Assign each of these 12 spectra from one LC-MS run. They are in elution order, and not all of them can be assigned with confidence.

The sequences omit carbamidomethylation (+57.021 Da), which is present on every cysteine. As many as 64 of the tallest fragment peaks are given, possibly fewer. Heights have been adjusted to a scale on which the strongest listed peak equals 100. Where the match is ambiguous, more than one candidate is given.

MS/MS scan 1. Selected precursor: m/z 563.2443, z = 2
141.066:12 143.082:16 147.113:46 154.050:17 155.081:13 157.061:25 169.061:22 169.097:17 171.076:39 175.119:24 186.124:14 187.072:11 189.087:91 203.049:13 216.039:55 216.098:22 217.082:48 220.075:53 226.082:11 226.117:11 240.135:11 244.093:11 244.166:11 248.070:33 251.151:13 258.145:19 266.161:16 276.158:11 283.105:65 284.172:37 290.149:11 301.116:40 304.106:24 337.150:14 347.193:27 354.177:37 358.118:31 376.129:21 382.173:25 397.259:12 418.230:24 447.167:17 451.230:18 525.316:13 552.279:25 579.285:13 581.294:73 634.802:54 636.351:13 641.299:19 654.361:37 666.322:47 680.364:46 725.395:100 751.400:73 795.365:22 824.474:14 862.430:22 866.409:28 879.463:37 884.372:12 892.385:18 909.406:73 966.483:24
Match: SENENTRFE (confidence 0.99)
Error: +0.5 ppm
Neutral mass: 1124.474 Da
Stretches of unproven order: S1-E2, R7-E9
Fragment assignments:
141.066 12 ?
143.082 16 ?
147.113 46 ?
154.050 17 ?
155.081 13 ?
157.061 25 ?
169.061 22 ?
169.097 17 ?
171.076 39 ?
175.119 24 ?
186.124 14 ?
187.072 11 ?
189.087 91 a2
203.049 13 ?
216.039 55 ?
216.098 22 ?
217.082 48 b2
220.075 53 ?
226.082 11 ?
226.117 11 ?
240.135 11 ?
244.093 11 ?
244.166 11 ?
248.070 33 ?
251.151 13 ?
258.145 19 ?
266.161 16 ?
276.158 11 ?
283.105 65 ?
284.172 37 ?
290.149 11 ?
301.116 40 ?
304.106 24 ?
337.150 14 ?
347.193 27 ?
354.177 37 ?
358.118 31 ?
376.129 21 ?
382.173 25 ?
397.259 12 ?
418.230 24 ?
447.167 17 ?
451.230 18 y3
525.316 13 ?
552.279 25 y4
579.285 13 ?
581.294 73 ?
634.802 54 ?
636.351 13 ?
641.299 19 ?
654.361 37 ?
666.322 47 y5
680.364 46 ?
725.395 100 ?
751.400 73 ?
795.365 22 y6
824.474 14 ?
862.430 22 ?
866.409 28 ?
879.463 37 ?
884.372 12 ?
892.385 18 y7-NH3
909.406 73 y7
966.483 24 ?

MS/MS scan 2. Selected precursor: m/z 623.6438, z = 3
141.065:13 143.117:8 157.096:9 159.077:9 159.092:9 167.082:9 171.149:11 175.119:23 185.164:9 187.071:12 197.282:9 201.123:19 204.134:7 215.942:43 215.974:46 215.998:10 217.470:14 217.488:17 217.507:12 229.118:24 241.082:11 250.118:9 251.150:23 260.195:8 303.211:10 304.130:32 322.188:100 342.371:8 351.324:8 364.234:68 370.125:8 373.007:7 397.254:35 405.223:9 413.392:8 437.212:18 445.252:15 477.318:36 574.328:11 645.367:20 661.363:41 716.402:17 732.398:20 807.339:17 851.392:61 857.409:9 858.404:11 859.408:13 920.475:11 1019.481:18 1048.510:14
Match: RFTETTDPSTASSLQAR selected as M+1 (confidence 0.90)
Neutral mass: 1867.910 Da (M+1 peak)
Stretches of unproven order: R1-T3, E4-D7, S9-T10, S13-A16
Fragment assignments:
141.065 13 ?
143.117 8 ?
157.096 9 ?
159.077 9 ?
159.092 9 ?
167.082 9 ?
171.149 11 ?
175.119 23 y1
185.164 9 ?
187.071 12 ?
197.282 9 ?
201.123 19 ?
204.134 7 ?
215.942 43 ?
215.974 46 ?
215.998 10 ?
217.470 14 ?
217.488 17 ?
217.507 12 ?
229.118 24 ?
241.082 11 ?
250.118 9 ?
251.150 23 ?
260.195 8 ?
303.211 10 ?
304.130 32 ?
322.188 100 ?
342.371 8 ?
351.324 8 ?
364.234 68 ?
370.125 8 ?
373.007 7 ?
397.254 35 ?
405.223 9 b3
413.392 8 ?
437.212 18 ?
445.252 15 ?
477.318 36 ?
574.328 11 y5
645.367 20 ?
661.363 41 y6
716.402 17 ?
732.398 20 y7
807.339 17 ?
851.392 61 b7
857.409 9 ?
858.404 11 ?
859.408 13 ?
920.475 11 y9
1019.481 18 ?
1048.510 14 ?

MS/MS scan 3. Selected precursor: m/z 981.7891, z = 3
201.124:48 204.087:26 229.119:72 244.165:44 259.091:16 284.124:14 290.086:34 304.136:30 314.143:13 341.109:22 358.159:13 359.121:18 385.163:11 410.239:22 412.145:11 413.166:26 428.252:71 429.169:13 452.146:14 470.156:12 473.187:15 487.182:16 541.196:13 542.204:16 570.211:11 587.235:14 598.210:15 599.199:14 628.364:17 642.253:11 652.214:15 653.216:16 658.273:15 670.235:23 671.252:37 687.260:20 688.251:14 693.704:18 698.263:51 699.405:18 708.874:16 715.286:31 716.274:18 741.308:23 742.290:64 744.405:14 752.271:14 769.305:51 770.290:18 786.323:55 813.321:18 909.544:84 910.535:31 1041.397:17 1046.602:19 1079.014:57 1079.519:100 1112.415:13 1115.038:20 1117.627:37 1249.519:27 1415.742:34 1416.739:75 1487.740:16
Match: VEEDNQAPGEEEEAPSN(+0.98)AHPLASLPSPK (confidence 0.95)
Error: +1.3 ppm
Neutral mass: 2942.345 Da
Stretches of unproven order: V1-E2, P8-E13, P15-N17, P20-L21, S23-L24, P25-S26, P27-K28
Fragment assignments:
201.124 48 a2
204.087 26 ?
229.119 72 b2
244.165 44 y2
259.091 16 int. EE
284.124 14 int. PGE
290.086 34 ?
304.136 30 ?
314.143 13 int. NQA
341.109 22 int. EDN-H2O
358.159 13 b3
359.121 18 int. EDN
385.163 11 ?
410.239 22 y4-H2O
412.145 11 ?
413.166 26 int. PGEE
428.252 71 y4
429.169 13 ?
452.146 14 ?
470.156 12 ?
473.187 15 b4
487.182 16 int. EDNQ
541.196 13 ?
542.204 16 ?
570.211 11 b5-NH3
587.235 14 b5
598.210 15 ?
599.199 14 ?
628.364 17 y6
642.253 11 ?
652.214 15 ?
653.216 16 ?
658.273 15 ?
670.235 23 ?
671.252 37 int. PGEEEE
687.260 20 ?
688.251 14 ?
693.704 18 ?
698.263 51 b6-NH3
699.405 18 y7
708.874 16 y14 2+
715.286 31 b6
716.274 18 ?
741.308 23 ?
742.290 64 ?
744.405 14 y15 2+
752.271 14 ?
769.305 51 b7-NH3
770.290 18 ?
786.323 55 b7
813.321 18 ?
909.544 84 y9
910.535 31 ?
1041.397 17 ?
1046.602 19 y10
1079.014 57 ?
1079.519 100 y21 2+
1112.415 13 ?
1115.038 20 y22 2+
1117.627 37 y11
1249.519 27 ?
1415.742 34 ?
1416.739 75 y14
1487.740 16 ?

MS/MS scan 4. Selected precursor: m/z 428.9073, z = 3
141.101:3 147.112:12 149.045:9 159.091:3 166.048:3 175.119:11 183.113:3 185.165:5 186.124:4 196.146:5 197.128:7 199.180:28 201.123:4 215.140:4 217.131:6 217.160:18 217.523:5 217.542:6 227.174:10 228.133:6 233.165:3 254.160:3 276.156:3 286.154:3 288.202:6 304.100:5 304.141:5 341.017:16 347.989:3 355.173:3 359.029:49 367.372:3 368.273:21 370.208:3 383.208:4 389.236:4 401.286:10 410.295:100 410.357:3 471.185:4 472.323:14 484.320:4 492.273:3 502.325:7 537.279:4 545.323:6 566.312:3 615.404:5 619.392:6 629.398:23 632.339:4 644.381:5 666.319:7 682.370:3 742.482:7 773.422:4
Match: PREPGEFALLR (confidence 0.90)
Error: +1.1 ppm
Neutral mass: 1283.700 Da
Stretches of unproven order: P1-R2, E3-G5
Fragment assignments:
141.101 3 ?
147.112 12 ?
149.045 9 ?
159.091 3 ?
166.048 3 ?
175.119 11 y1
183.113 3 ?
185.165 5 ?
186.124 4 ?
196.146 5 ?
197.128 7 ?
199.180 28 ?
201.123 4 ?
215.140 4 ?
217.131 6 ?
217.160 18 ?
217.523 5 ?
217.542 6 ?
227.174 10 ?
228.133 6 ?
233.165 3 ?
254.160 3 b2
276.156 3 ?
286.154 3 ?
288.202 6 y2
304.100 5 ?
304.141 5 ?
341.017 16 ?
347.989 3 ?
355.173 3 ?
359.029 49 ?
367.372 3 ?
368.273 21 ?
370.208 3 ?
383.208 4 ?
389.236 4 ?
401.286 10 y3
410.295 100 ?
410.357 3 ?
471.185 4 ?
472.323 14 y4
484.320 4 ?
492.273 3 ?
502.325 7 ?
537.279 4 b5
545.323 6 ?
566.312 3 ?
615.404 5 ?
619.392 6 y5
629.398 23 ?
632.339 4 ?
644.381 5 ?
666.319 7 b6
682.370 3 ?
742.482 7 ?
773.422 4 ?

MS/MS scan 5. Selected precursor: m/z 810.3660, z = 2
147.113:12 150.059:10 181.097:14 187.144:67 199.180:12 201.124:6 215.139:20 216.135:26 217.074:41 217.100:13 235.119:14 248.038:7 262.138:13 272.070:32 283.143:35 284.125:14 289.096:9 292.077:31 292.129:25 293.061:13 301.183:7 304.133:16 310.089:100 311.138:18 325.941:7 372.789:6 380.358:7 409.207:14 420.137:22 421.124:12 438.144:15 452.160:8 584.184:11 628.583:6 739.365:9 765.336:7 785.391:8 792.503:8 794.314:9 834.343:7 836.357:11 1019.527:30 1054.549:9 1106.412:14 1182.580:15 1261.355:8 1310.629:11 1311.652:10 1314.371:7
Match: YFSKPDAPIYQCM (confidence 0.90)
Error: +0.9 ppm
Neutral mass: 1618.717 Da
Stretches of unproven order: Y1-F2, S3-I9
Fragment assignments:
147.113 12 ?
150.059 10 y1
181.097 14 ?
187.144 67 ?
199.180 12 ?
201.124 6 ?
215.139 20 ?
216.135 26 ?
217.074 41 ?
217.100 13 ?
235.119 14 ?
248.038 7 ?
262.138 13 ?
272.070 32 ?
283.143 35 a2
284.125 14 int. PDA
289.096 9 ?
292.077 31 y2-H2O
292.129 25 ?
293.061 13 ?
301.183 7 ?
304.133 16 ?
310.089 100 y2
311.138 18 b2
325.941 7 ?
372.789 6 ?
380.358 7 ?
409.207 14 ?
420.137 22 y3-H2O
421.124 12 y3-NH3
438.144 15 y3
452.160 8 int. YQC
584.184 11 y4-NH3
628.583 6 ?
739.365 9 ?
765.336 7 ?
785.391 8 ?
792.503 8 ?
794.314 9 y6-NH3
834.343 7 ?
836.357 11 ?
1019.527 30 b9
1054.549 9 ?
1106.412 14 ?
1182.580 15 b10
1261.355 8 ?
1310.629 11 b11
1311.652 10 ?
1314.371 7 ?

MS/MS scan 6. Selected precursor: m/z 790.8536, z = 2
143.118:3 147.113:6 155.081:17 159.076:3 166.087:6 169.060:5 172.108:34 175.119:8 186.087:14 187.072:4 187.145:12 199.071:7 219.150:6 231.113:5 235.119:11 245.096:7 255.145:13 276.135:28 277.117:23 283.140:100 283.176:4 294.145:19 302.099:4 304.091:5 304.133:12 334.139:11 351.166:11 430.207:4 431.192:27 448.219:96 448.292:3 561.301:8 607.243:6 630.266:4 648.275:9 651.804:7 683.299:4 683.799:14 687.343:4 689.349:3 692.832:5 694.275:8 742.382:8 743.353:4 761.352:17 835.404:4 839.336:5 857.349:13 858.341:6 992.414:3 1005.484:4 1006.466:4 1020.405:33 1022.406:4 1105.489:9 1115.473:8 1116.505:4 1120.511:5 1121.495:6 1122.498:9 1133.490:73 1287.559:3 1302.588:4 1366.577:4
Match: AGEDPHSYYLPGQF (confidence 0.99)
Error: -1.1 ppm
Neutral mass: 1579.693 Da
Stretches of unproven order: A1-H6
Fragment assignments:
143.118 3 ?
147.113 6 ?
155.081 17 int. PG
159.076 3 int. GE-CO
166.087 6 y1
169.060 5 int. GE-H2O
172.108 34 ?
175.119 8 ?
186.087 14 int. GQ
187.072 4 int. GE
187.145 12 ?
199.071 7 ?
219.150 6 ?
231.113 5 ?
235.119 11 int. PH
245.096 7 ?
255.145 13 ?
276.135 28 y2-H2O
277.117 23 y2-NH3
283.140 100 int. PGQ
283.176 4 ?
294.145 19 y2
302.099 4 int. GED
304.091 5 ?
304.133 12 ?
334.139 11 y3-NH3
351.166 11 y3
430.207 4 y4-H2O
431.192 27 y4-NH3
448.219 96 y4
448.292 3 ?
561.301 8 y5
607.243 6 b6
630.266 4 ?
648.275 9 int. PHSYY
651.804 7 ?
683.299 4 ?
683.799 14 ?
687.343 4 ?
689.349 3 ?
692.832 5 ?
694.275 8 b7
742.382 8 ?
743.353 4 ?
761.352 17 ?
835.404 4 ?
839.336 5 b8-H2O
857.349 13 b8
858.341 6 ?
992.414 3 a9
1005.484 4 ?
1006.466 4 ?
1020.405 33 b9
1022.406 4 ?
1105.489 9 a10
1115.473 8 b10-H2O
1116.505 4 ?
1120.511 5 ?
1121.495 6 ?
1122.498 9 ?
1133.490 73 b10
1287.559 3 b12
1302.588 4 ?
1366.577 4 ?

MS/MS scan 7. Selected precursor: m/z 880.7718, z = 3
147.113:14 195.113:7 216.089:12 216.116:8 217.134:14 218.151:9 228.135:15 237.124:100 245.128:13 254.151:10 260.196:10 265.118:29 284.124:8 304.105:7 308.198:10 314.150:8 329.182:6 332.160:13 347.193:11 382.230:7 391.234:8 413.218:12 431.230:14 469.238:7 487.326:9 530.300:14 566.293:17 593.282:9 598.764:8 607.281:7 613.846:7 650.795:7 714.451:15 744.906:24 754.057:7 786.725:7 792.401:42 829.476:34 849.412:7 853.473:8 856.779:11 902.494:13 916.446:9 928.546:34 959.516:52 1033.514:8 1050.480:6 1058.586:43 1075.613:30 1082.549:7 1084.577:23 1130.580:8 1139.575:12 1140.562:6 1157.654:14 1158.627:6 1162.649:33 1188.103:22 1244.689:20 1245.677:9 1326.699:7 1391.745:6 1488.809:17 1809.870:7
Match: TYPPENKPGESNYSFVDNLNLLK selected as M+1 (confidence 0.99)
Neutral mass: 2639.294 Da (M+1 peak)
Stretches of unproven order: T1-Y2, P4-Y13, N18-L19, N20-L21
Fragment assignments:
147.113 14 y1
195.113 7 int. PP
216.089 12 ?
216.116 8 ?
217.134 14 ?
218.151 9 ?
228.135 15 int. NL
237.124 100 a2
245.128 13 ?
254.151 10 ?
260.196 10 y2
265.118 29 b2
284.124 8 int. PGE
304.105 7 ?
308.198 10 ?
314.150 8 ?
329.182 6 ?
332.160 13 ?
347.193 11 ?
382.230 7 ?
391.234 8 ?
413.218 12 ?
431.230 14 ?
469.238 7 int. PENK
487.326 9 y4
530.300 14 ?
566.293 17 int. PPENK
593.282 9 ?
598.764 8 ?
607.281 7 ?
613.846 7 ?
650.795 7 ?
714.451 15 y6
744.906 24 ?
754.057 7 ?
786.725 7 ?
792.401 42 y21 3+
829.476 34 y7
849.412 7 ?
853.473 8 ?
856.779 11 ?
902.494 13 ?
916.446 9 ?
928.546 34 y8
959.516 52 ?
1033.514 8 ?
1050.480 6 ?
1058.586 43 y9-NH3
1075.613 30 y9
1082.549 7 ?
1084.577 23 ?
1130.580 8 y20-H2O 2+
1139.575 12 y20 2+
1140.562 6 ?
1157.654 14 ?
1158.627 6 ?
1162.649 33 y10
1188.103 22 y21 2+
1244.689 20 ?
1245.677 9 ?
1326.699 7 ?
1391.745 6 ?
1488.809 17 ?
1809.870 7 ?

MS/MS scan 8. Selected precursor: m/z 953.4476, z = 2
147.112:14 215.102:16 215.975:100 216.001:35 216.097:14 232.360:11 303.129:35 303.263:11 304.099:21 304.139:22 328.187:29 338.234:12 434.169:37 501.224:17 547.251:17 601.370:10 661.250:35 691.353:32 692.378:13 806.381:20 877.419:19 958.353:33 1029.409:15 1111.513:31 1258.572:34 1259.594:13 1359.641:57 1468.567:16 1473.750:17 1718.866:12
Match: SSQMITFSFAN(+0.98)GGVATMR (confidence 0.90)
Error: +2.4 ppm
Neutral mass: 1904.881 Da
Stretches of unproven order: S1-Q3, S8-F9, G12-R18
Fragment assignments:
147.112 14 ?
215.102 16 ?
215.975 100 ?
216.001 35 ?
216.097 14 ?
232.360 11 ?
303.129 35 b3
303.263 11 ?
304.099 21 ?
304.139 22 ?
328.187 29 ?
338.234 12 ?
434.169 37 b4
501.224 17 ?
547.251 17 b5
601.370 10 ?
661.250 35 ?
691.353 32 y7
692.378 13 ?
806.381 20 y8
877.419 19 y9
958.353 33 ?
1029.409 15 ?
1111.513 31 y11
1258.572 34 y12
1259.594 13 ?
1359.641 57 y13
1468.567 16 ?
1473.750 17 ?
1718.866 12 ?

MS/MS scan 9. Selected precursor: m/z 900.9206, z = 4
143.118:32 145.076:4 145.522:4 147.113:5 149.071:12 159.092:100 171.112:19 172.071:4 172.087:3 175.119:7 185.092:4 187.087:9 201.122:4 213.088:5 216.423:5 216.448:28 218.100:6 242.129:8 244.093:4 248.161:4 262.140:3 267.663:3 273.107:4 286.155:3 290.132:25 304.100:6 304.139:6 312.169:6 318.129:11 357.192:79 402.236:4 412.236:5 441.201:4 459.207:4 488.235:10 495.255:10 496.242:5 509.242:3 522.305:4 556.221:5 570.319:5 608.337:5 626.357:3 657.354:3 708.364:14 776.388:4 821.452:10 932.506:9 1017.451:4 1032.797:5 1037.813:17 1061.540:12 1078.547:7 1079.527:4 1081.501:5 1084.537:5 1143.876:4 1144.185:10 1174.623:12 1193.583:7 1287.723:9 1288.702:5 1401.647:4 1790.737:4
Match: AVWMPDVENRQMAYEN(+0.98)LNDKDQELGEYLAR selected as M+2 (confidence 0.30); else AVWMPDVEN(+0.98)RQMAYENLNDKDQELGEYLAR selected as M+2 (confidence 0.25); else AVWMPDVENRQMAYENLN(+0.98)DKDQELGEYLAR selected as M+2 (confidence 0.25); else AVWMPDVENRQ(+0.98)MAYENLNDKDQELGEYLAR selected as M+2 (confidence 0.05)
Neutral mass: 3599.653 Da (M+2 peak)
Fragment assignments for the leading candidate:
143.118 32 a2
145.076 4 ?
145.522 4 ?
147.113 5 ?
149.071 12 ?
159.092 100 W immonium
171.112 19 b2
172.071 4 ?
172.087 3 ?
175.119 7 y1
185.092 4 int. PD-CO
187.087 9 ?
201.122 4 ?
213.088 5 int. PD
216.423 5 ?
216.448 28 ?
218.100 6 ?
242.129 8 ?
244.093 4 int. EN
248.161 4 ?
262.140 3 ?
267.663 3 ?
273.107 4 ?
286.155 3 int. VW
290.132 25 int. WM-CO
304.100 6 ?
304.139 6 ?
312.169 6 ?
318.129 11 int. WM
357.192 79 b3
402.236 4 ?
412.236 5 ?
441.201 4 int. PDVE
459.207 4 ?
488.235 10 b4
495.255 10 ?
496.242 5 ?
509.242 3 ?
522.305 4 y4
556.221 5 ?
570.319 5 ?
608.337 5 ?
626.357 3 ?
657.354 3 ?
708.364 14 y6
776.388 4 ?
821.452 10 y7
932.506 9 ?
1017.451 4 ?
1032.797 5 ?
1037.813 17 y26 3+
1061.540 12 y9-NH3
1078.547 7 y9
1079.527 4 ?
1081.501 5 y27 3+
1084.537 5 ?
1143.876 4 ?
1144.185 10 ?
1174.623 12 ?
1193.583 7 y10
1287.723 9 ?
1288.702 5 ?
1401.647 4 ?
1790.737 4 ?

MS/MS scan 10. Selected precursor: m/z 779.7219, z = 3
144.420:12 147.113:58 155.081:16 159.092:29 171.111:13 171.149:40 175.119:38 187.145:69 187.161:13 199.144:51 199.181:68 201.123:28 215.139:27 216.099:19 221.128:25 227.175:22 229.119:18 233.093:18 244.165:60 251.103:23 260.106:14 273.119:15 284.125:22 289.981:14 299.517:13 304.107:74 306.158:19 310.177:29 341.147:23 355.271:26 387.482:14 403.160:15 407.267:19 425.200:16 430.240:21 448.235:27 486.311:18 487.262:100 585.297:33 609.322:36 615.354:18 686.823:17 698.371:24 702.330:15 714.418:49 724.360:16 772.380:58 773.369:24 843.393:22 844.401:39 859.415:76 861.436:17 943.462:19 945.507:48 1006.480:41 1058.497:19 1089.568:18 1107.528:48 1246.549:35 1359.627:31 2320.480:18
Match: KLIMEVSSGPGETFSYSDFLK selected as M+2 (confidence 0.99)
Neutral mass: 2336.144 Da (M+2 peak)
Stretches of unproven order: K1-I3, S7-G9, P10-E12, S17-D18, F19-L20
Fragment assignments:
144.420 12 ?
147.113 58 y1
155.081 16 ?
159.092 29 ?
171.111 13 ?
171.149 40 ?
175.119 38 ?
187.145 69 ?
187.161 13 ?
199.144 51 ?
199.181 68 ?
201.123 28 ?
215.139 27 ?
216.099 19 ?
221.128 25 ?
227.175 22 ?
229.119 18 ?
233.093 18 ?
244.165 60 ?
251.103 23 ?
260.106 14 ?
273.119 15 ?
284.125 22 int. PGE
289.981 14 ?
299.517 13 ?
304.107 74 ?
306.158 19 ?
310.177 29 ?
341.147 23 int. GPGE
355.271 26 b3
387.482 14 ?
403.160 15 ?
407.267 19 y3
425.200 16 ?
430.240 21 ?
448.235 27 ?
486.311 18 b4
487.262 100 ?
585.297 33 ?
609.322 36 y5
615.354 18 b5
686.823 17 y12-H2O 2+
698.371 24 ?
702.330 15 ?
714.418 49 b6
724.360 16 ?
772.380 58 y6
773.369 24 precursor-NH3 3+
843.393 22 ?
844.401 39 ?
859.415 76 y7
861.436 17 ?
943.462 19 ?
945.507 48 b9
1006.480 41 y8
1058.497 19 ?
1089.568 18 ?
1107.528 48 y9
1246.549 35 ?
1359.627 31 ?
2320.480 18 ?

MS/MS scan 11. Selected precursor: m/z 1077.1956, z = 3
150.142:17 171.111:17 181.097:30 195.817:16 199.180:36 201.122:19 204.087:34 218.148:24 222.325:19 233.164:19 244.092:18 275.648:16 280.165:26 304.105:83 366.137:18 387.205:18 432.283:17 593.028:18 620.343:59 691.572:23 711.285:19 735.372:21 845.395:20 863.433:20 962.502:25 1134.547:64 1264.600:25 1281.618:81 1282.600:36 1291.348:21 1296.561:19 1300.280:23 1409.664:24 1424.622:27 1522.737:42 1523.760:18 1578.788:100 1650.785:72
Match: LLCGGGAAADRGYFIQPTVFGDVQDGMTIAK selected as M+1 (confidence 0.80); else LLCGGGAAADRGYFIQ(+0.98)PTVFGDVQDGMTIAK (confidence 0.10)
Neutral mass: 3228.565 Da (M+1 peak)
Fragment assignments for the leading candidate:
150.142 17 ?
171.111 17 ?
181.097 30 ?
195.817 16 ?
199.180 36 a2
201.122 19 y2-NH3
204.087 34 ?
218.148 24 y2
222.325 19 ?
233.164 19 ?
244.092 18 int. QD
275.648 16 ?
280.165 26 ?
304.105 83 ?
366.137 18 ?
387.205 18 b3
432.283 17 y4
593.028 18 ?
620.343 59 y6
691.572 23 ?
711.285 19 ?
735.372 21 y7
845.395 20 ?
863.433 20 y8
962.502 25 y9
1134.547 64 y11
1264.600 25 y12-NH3
1281.618 81 y12
1282.600 36 ?
1291.348 21 ?
1296.561 19 ?
1300.280 23 ?
1409.664 24 b14
1424.622 27 ?
1522.737 42 b15
1523.760 18 ?
1578.788 100 y15
1650.785 72 b16

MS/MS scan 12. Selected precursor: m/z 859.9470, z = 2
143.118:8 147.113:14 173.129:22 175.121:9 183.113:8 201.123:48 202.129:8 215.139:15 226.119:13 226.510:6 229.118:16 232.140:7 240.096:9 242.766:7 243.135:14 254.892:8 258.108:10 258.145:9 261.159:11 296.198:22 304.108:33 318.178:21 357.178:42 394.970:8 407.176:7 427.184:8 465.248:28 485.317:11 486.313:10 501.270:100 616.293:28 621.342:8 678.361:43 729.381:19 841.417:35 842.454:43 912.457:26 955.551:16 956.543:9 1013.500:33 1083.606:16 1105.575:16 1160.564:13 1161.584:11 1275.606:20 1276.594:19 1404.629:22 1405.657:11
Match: VEQMFQILLDPQEK selected as M+1 (confidence 0.99)
Neutral mass: 1717.879 Da (M+1 peak)
Stretches of unproven order: V1-E2, M4-F5, P11-E13
Fragment assignments:
143.118 8 ?
147.113 14 y1
173.129 22 ?
175.121 9 ?
183.113 8 ?
201.123 48 a2
202.129 8 a2 13C
215.139 15 ?
226.119 13 ?
226.510 6 ?
229.118 16 b2
232.140 7 ?
240.096 9 ?
242.766 7 ?
243.135 14 ?
254.892 8 ?
258.108 10 ?
258.145 9 y2-H2O
261.159 11 ?
296.198 22 ?
304.108 33 ?
318.178 21 ?
357.178 42 b3
394.970 8 ?
407.176 7 int. QMF
427.184 8 ?
465.248 28 ?
485.317 11 ?
486.313 10 ?
501.270 100 y4
616.293 28 y5
621.342 8 ?
678.361 43 ?
729.381 19 y6
841.417 35 ?
842.454 43 y7
912.457 26 ?
955.551 16 y8
956.543 9 ?
1013.500 33 ?
1083.606 16 y9
1105.575 16 ?
1160.564 13 ?
1161.584 11 ?
1275.606 20 ?
1276.594 19 ?
1404.629 22 ?
1405.657 11 ?

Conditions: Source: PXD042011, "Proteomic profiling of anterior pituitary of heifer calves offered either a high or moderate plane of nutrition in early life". The analysed material came from Bos taurus. Recorded for this sample: material: anterior pituitary; time: 21 weeks of age. The enzyme used for digestion was trypsin. Recorded with HCD fragmentation (instrument: Q Exactive HF).